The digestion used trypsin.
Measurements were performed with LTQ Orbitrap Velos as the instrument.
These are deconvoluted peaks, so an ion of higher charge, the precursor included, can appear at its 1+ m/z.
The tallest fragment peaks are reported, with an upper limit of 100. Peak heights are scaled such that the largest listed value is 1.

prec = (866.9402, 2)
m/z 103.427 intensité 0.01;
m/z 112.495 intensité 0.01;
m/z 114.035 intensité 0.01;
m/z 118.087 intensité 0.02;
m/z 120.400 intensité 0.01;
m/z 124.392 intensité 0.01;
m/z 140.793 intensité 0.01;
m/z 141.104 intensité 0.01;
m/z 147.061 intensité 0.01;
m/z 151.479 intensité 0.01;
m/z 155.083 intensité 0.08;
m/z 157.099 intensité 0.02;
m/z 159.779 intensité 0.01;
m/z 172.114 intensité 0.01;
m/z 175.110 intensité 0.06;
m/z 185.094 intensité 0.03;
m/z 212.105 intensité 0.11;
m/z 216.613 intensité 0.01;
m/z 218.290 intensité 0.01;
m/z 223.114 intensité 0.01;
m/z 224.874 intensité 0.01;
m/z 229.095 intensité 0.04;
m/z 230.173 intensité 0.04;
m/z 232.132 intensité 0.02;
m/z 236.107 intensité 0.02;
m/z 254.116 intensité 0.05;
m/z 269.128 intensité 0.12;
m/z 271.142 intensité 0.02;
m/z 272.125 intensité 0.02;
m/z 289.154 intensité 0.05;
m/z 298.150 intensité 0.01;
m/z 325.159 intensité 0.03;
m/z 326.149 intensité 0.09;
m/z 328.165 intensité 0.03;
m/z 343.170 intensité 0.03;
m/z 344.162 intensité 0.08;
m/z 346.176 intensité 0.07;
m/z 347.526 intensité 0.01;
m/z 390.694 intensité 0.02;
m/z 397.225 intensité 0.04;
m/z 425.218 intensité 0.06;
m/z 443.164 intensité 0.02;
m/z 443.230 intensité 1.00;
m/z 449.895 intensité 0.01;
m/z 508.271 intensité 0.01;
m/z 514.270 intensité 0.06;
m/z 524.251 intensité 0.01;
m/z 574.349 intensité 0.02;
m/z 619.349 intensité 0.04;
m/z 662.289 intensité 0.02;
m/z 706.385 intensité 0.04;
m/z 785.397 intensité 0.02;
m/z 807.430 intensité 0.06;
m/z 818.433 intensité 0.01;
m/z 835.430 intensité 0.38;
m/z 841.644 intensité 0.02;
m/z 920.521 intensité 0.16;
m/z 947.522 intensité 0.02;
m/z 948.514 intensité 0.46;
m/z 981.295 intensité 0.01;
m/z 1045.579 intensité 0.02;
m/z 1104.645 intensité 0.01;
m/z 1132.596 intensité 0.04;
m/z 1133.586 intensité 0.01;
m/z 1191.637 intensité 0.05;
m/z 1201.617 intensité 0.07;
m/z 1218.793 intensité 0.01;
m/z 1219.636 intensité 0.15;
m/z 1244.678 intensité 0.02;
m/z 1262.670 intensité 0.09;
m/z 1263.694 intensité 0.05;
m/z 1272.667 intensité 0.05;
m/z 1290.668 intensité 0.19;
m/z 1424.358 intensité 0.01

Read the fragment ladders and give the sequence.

In neutral form, the 2+ precursor at m/z 866.9402 has a mass of 1731.866 Da.

y series | from C-terminus | start H2O + H+ (19.018):
y1 118.087: +99.069 = V
y2 175.110: +57.023 = G
y3 232.132: +57.022 = G
y4 289.154: +57.022 = G
y5 346.176: +57.022 = G
y6 443.230: +97.054 = P
y7 514.270: +71.040 = A
y? 785.397: +271.127 = a gap (could be D + R, in either order)
Subtract the last y ion from the whole peptide (MH+): 947.48 = an unresolved gap

The b ions, taken from the N-terminus, build up from a proton (1.007):
b? 619.349: +618.342 = an unresolved gap
b? 706.385: +87.036 = S
b? 835.430: +129.045 = E
b? 948.514: +113.084 = L/I
b? 1045.579: +97.065 = P
b? 1132.596: +87.017 = S
b? 1219.636: +87.040 = S
b? 1290.668: +71.032 = A

Together the steps give <gap 618.342>SELPSSAPGGGGV, with each open stretch written as its mass. Any L could be I.

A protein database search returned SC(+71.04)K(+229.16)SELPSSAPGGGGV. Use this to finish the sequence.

618.342 = SC(+71.04)K(+229.16) (calculated 618.336)
Calculated mass 1731.866 Da; observed 1731.866 Da.

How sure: very high
Peaks accounted for: [(118.087, "y1"), (175.110, "y2"), (232.132, "y3"), (289.154, "y4"), (346.176, "y5"), (443.230, "y6"), (514.270, "y7"), (785.397, "y10"), (619.349, "b3"), (706.385, "b4"), (835.430, "b5"), (948.514, "b6"), (1045.579, "b7"), (1132.596, "b8"), (1219.636, "b9"), (1290.668, "b10"), (157.099, "y2-H2O"), (271.142, "y4-H2O"), (1201.617, "b9-H2O"), (1272.667, "b10-H2O"), (807.430, "a5"), (920.521, "a6"), (1191.637, "a9"), (1262.670, "a10"), (155.083, "PG internal"), (185.094, "PS internal"), (212.105, "PGG internal"), (229.095, "GGGG internal"), (254.116, "PSS-H2O internal"), (269.128, "PGGG internal"), (272.125, "PSS internal"), (326.149, "PGGGG internal"), (574.349, "K(+229.16)SE internal"), (230.173, "intact tag")]